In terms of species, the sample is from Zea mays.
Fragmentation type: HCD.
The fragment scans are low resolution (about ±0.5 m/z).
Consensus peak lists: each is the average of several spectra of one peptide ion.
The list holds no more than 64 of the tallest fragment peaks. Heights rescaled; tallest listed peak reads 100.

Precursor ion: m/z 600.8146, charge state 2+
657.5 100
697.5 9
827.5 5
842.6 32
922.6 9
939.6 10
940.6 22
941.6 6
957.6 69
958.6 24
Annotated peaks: 657.5 [y6], 842.6 [y8], 957.6 [y9], 827.5 [b8], 940.6 [b9], 939.6 [y9-H2O], 922.6 [b9-H2O], 941.6 [b9 M+1], 958.6 [y9 M+1]
Putative peptide: DQN(+0.98)GKPVSLNK, probability 98%
PTMs: deamidation on N3 | Share of listed intensity explained: 97% | Bond coverage: 5 of 10 | Order not shown by the fragments: D1-Q2, G4-K5, P6-S8, N10-K11